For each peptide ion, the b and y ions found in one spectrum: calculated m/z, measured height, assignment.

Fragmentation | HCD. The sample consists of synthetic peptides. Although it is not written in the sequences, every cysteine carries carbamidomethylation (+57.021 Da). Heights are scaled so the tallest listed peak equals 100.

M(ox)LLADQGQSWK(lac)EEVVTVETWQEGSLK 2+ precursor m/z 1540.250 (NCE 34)
260.197[20%] (y_2), 261.127[63%] (b_2)
374.211[100%] (b_3), 404.250[64%] (y_4)
533.293[59%] (y_5), 661.352[60%] (y_6)
847.431[53%] (y_7), 948.479[60%] (y_8)
1077.521[97%] (y_9), 1176.589[51%] (y_10)
1277.637[88%] (y_11), 1376.706[58%] (y_12)
1604.817[21%] (y_14)

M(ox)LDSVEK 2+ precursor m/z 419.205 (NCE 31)
147.113[80%] (y_1), 261.127[19%] (b_2)
276.155[31%] (y_2), 345.687[3%] (y_6^2)
375.224[17%] (y_3), 376.154[12%] (b_3)
462.256[33%] (y_4), 463.186[3%] (b_4)
562.254[2%] (b_5), 577.283[100%] (y_5)
690.367[34%] (y_6), 691.297[2%] (b_6)

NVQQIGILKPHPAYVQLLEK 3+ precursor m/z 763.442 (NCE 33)
147.113[52%] (y_1), 214.119[39%] (b_2)
276.155[16%] (y_2), 342.177[45%] (b_3)
389.239[17%] (y_3), 470.236[22%] (b_4)
502.324[10%] (y_4), 530.805[14%] (y_9^2)
583.320[16%] (b_5), 768.451[21%] (y_13^2)
853.504[70%] (y_15^2), 892.514[17%] (y_7)
910.046[39%] (y_16^2), 974.075[16%] (y_17^2)
1038.104[13%] (y_18^2), 1060.604[90%] (y_9)
1197.663[18%] (y_10), 1294.715[100%] (y_11)

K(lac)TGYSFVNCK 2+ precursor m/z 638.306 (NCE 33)
147.113[67%] (y_1), 302.171[100%] (b_2)
307.143[2%] (y_2), 359.193[60%] (b_3)
428.216[3%] (b_7^2), 522.256[8%] (b_4)
609.288[4%] (b_5), 756.356[5%] (b_6)
855.425[5%] (b_7), 974.440[55%] (y_8)

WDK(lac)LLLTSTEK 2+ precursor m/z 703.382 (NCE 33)
147.113[27%] (y_1), 276.155[14%] (y_2)
283.145[15%] (y_5^2), 302.114[14%] (b_2)
377.203[19%] (y_3), 464.235[36%] (y_4)
502.230[62%] (b_3), 552.829[3%] (y_9^2)
565.283[58%] (y_5), 615.314[11%] (b_4)
678.367[71%] (y_6), 791.451[100%] (y_7)
904.535[60%] (y_8), 1104.651[41%] (y_9)
1219.678[42%] (y_10)

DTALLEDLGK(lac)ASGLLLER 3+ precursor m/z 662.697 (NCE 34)
175.119[27%] (y_1), 217.082[13%] (b_2)
288.119[40%] (b_3), 304.162[13%] (y_2)
401.203[27%] (b_4), 417.246[25%] (y_3)
514.287[10%] (b_5), 530.330[32%] (y_4)
643.330[4%] (b_6), 643.414[12%] (y_5)
700.435[48%] (y_6), 758.357[6%] (b_7)
787.467[82%] (y_7), 858.504[100%] (y_8)
928.462[5%] (b_9), 1058.620[13%] (y_9)
1115.642[30%] (y_10), 1228.726[4%] (y_11)
1343.753[7%] (y_12)

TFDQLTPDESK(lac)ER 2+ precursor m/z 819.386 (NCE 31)
175.119[12%] (y_1), 249.123[28%] (b_2)
304.162[2%] (y_2), 364.150[18%] (b_3)
418.193[1%] (y_6^2), 466.720[2%] (y_7^2)
492.209[12%] (b_4), 504.278[2%] (y_3)
591.310[11%] (y_4), 605.293[8%] (b_5)
695.328[1%] (y_11^2), 706.341[2%] (b_6)
720.352[15%] (y_5), 835.379[5%] (y_6)
932.432[100%] (y_7), 1033.480[50%] (y_8)
1146.564[17%] (y_9), 1274.622[7%] (y_10)
1389.649[4%] (y_11), 1463.654[1%] (b_12)

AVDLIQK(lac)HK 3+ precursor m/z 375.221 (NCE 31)
147.113[18%] (y_1), 171.113[33%] (b_2)
284.172[18%] (y_2), 286.140[9%] (b_3)
306.677[3%] (y_4^2), 363.219[33%] (y_5^2)
399.224[3%] (b_4), 419.761[21%] (y_6^2)
477.274[100%] (y_7^2), 484.288[23%] (y_3)
489.274[1%] (b_8^2), 526.809[14%] (y_8^2)
612.346[54%] (y_4), 725.430[39%] (y_5)
838.515[3%] (y_6), 953.541[2%] (y_7)

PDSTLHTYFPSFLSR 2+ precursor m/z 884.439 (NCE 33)
175.119[13%] (y_1), 213.087[13%] (b_2)
262.151[5%] (y_2), 300.119[17%] (b_3)
375.235[4%] (y_3), 401.167[16%] (b_4)
514.251[7%] (b_5), 522.303[3%] (y_4)
609.336[2%] (y_5), 627.817[11%] (y_10^2)
651.310[21%] (b_6), 684.359[2%] (y_11^2)
706.388[45%] (y_6), 752.357[6%] (b_7)
778.399[9%] (y_13^2), 835.912[4%] (y_14^2)
853.457[37%] (y_7), 915.421[4%] (b_8)
1016.520[59%] (y_8), 1062.489[7%] (b_9)
1117.568[100%] (y_9), 1254.627[77%] (y_10)
1367.711[10%] (y_11), 1555.790[3%] (y_13)

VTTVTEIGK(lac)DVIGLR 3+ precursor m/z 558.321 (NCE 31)
175.119[39%] (y_1), 201.123[35%] (b_2)
229.658[6%] (y_4^2), 279.192[1%] (y_5^2)
288.203[5%] (y_2), 302.171[12%] (b_3)
336.706[1%] (y_6^2), 345.224[82%] (y_3)
401.239[7%] (b_4), 436.764[7%] (y_7^2)
458.309[84%] (y_4), 465.274[7%] (y_8^2)
501.279[2%] (b_9^2), 502.287[6%] (b_5)
521.816[4%] (y_9^2), 557.377[48%] (y_5)
586.338[4%] (y_10^2), 608.327[1%] (b_11^2)
631.330[14%] (b_6), 636.862[1%] (y_11^2)
672.404[100%] (y_6), 744.414[5%] (b_7)
872.520[14%] (y_7), 929.541[43%] (y_8)
1001.551[1%] (b_9), 1042.625[13%] (y_9)
1116.578[3%] (b_10), 1171.668[1%] (y_10)
1272.716[3%] (y_11)